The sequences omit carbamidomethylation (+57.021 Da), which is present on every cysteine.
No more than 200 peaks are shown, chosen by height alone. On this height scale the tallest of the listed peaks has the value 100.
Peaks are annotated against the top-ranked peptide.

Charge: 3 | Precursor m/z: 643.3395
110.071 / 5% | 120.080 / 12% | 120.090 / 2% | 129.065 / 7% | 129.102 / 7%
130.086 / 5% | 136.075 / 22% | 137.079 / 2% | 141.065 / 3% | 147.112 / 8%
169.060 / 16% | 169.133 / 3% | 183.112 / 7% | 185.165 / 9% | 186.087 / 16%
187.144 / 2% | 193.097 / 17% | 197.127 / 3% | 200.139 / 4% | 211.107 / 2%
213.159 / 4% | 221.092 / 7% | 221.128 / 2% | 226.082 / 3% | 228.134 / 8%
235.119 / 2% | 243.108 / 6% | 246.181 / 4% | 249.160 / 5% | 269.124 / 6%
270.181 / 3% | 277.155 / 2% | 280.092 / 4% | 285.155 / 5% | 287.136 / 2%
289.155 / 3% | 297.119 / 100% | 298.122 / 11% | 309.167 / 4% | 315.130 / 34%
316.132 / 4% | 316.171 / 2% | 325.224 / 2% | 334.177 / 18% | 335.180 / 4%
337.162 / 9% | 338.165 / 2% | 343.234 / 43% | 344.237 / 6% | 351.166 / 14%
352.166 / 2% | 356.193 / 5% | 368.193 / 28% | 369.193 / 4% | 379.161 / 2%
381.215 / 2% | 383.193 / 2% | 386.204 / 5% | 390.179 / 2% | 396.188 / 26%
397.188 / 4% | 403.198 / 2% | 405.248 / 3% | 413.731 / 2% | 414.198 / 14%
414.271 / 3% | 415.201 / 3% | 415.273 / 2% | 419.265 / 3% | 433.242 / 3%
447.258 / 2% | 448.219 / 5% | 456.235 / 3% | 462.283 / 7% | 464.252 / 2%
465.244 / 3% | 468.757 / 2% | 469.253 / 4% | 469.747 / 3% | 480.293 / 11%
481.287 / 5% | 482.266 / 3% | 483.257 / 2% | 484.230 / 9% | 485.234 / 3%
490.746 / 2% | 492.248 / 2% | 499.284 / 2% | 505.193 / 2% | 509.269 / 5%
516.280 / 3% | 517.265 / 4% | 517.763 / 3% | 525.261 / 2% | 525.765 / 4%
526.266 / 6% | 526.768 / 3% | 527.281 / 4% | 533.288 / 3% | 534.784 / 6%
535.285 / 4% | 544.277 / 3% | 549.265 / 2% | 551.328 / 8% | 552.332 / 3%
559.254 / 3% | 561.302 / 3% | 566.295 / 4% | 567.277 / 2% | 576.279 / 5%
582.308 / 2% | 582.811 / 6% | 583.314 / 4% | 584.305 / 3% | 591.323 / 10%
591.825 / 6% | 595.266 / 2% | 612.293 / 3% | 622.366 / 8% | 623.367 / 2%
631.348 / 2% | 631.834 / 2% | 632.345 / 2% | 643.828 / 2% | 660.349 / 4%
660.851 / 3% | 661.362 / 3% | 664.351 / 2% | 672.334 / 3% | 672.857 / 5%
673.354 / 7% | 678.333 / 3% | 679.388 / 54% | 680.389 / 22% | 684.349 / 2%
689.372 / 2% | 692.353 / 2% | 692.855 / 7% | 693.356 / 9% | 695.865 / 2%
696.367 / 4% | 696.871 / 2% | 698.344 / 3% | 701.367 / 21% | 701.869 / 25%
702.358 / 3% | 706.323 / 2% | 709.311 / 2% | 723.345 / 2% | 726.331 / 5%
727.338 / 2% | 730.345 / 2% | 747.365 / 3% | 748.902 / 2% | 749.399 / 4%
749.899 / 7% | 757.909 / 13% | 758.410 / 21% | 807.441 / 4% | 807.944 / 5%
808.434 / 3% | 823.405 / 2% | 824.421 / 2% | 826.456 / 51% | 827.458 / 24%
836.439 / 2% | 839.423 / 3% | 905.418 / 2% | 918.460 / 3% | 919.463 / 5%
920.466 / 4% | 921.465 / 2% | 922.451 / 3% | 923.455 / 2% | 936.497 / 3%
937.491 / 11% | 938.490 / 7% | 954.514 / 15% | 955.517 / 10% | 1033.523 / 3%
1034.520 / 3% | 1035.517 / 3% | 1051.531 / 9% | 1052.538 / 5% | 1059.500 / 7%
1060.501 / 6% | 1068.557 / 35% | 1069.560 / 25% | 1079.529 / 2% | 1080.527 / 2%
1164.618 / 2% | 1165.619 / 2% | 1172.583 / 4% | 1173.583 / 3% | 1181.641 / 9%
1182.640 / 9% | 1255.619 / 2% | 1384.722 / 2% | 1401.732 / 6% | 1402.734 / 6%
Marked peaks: 147.112 y1, 246.181 y2, 343.234 y3, 480.293 y4, 551.328 y5, 622.366 y6, 679.388 y7, 826.456 y8, 413.731 y8(2+), 954.514 y9, 1068.557 y10, 534.784 y10(2+), 1181.641 y11, 591.323 y11(2+), 672.857 y12(2+), 1401.732 y13, 701.367 y13(2+), 757.909 y14(2+), 807.441 y15(2+), 315.130 b3, 414.198 b4, 527.281 b5, 584.305 b6, 747.365 b7, 129.102 y1-18, 130.086 y1-17, 325.224 y3-18, 462.283 y4-18, 937.491 y9-17, 469.253 y9-17(2+), 1051.531 y10-17, 526.266 y10-17(2+), 1164.618 y11-17, 582.811 y11-17(2+), 692.855 y13-17(2+), 749.399 y14-17(2+), 169.060 b2-18, 297.119 b3-18, 396.188 b4-18, 509.269 b5-18, 566.295 b6-18, 567.277 b6-17, 730.345 b7-17, 287.136 a3, 386.204 a4, 499.284 a5, 129.065 int. GA, 169.133 int. PV-28, 185.165 int. VI-28, 186.087 int. GQ, 193.097 int. GY-28, 197.127 int. PV, 200.139 int. QV-28, 213.159 int. VI, 221.092 int. GY, 228.134 int. QV, 235.119 int. HP, 243.108 int. NQ, 249.160 int. YL-28, 270.181 int. VIG, 277.155 int. YL, 285.155 int. GQV, 334.177 int. IGY, 337.162 int. GAAH, 356.193 int. LNQ, 390.179 int. NQF, 433.242 int. VIGY, 447.258 int. IGYL, 448.219 int. GYLN, 110.071 immonium H, 120.080 immonium F, 136.075 immonium Y, 137.079 immonium Y isotope, 298.122 b3-18 isotope, 316.132 b3 isotope, 335.180 int. IGY isotope, 338.165 int. GAAH isotope, 344.237 y3 isotope, 397.188 b4-18 isotope, 415.201 b4 isotope, 526.768 y10-17(2+) isotope, 535.285 y10(2+) isotope, 552.332 y5 isotope, 583.314 y11-17(2+) isotope, 591.825 y11(2+) isotope, 623.367 y6 isotope, 673.354 y12(2+) isotope, 680.389 y7 isotope, 693.356 y13-17(2+) isotope, 701.869 y13(2+) isotope, 749.899 y14-17(2+) isotope, 758.410 y14(2+) isotope, 807.944 y15(2+) isotope, 827.458 y8 isotope, 938.490 y9-17 isotope, 955.517 y9 isotope, 1052.538 y10-17 isotope, 1069.560 y10 isotope, 1165.619 y11-17 isotope, 1182.640 y11 isotope, 1402.734 y13 isotope
First choice: EGQVIGYLNQFGAAHPVK
Posterior probability: 0.99
Close rivals: none
Modified residues: none; Chemical formula: C88H134N24O25; Calculated mass: 1926.9952 Da; Precursor mass error: +0.8 ppm; Matched intensity: 76%; Bonds covered: 15 of 17; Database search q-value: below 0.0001; Measured neutral mass: 1926.997 Da; Order taken from the database: E1-Q3

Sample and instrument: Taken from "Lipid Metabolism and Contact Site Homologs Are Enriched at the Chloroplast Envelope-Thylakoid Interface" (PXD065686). The sample is from Lathyrus oleraceus. Conditions of this sample: material: chloroplast membrane fraction; extract: sucrose gradient membrane fraction, in-gel tryptic digest. Protein cleavage by trypsin. Instrument used: Orbitrap Eclipse.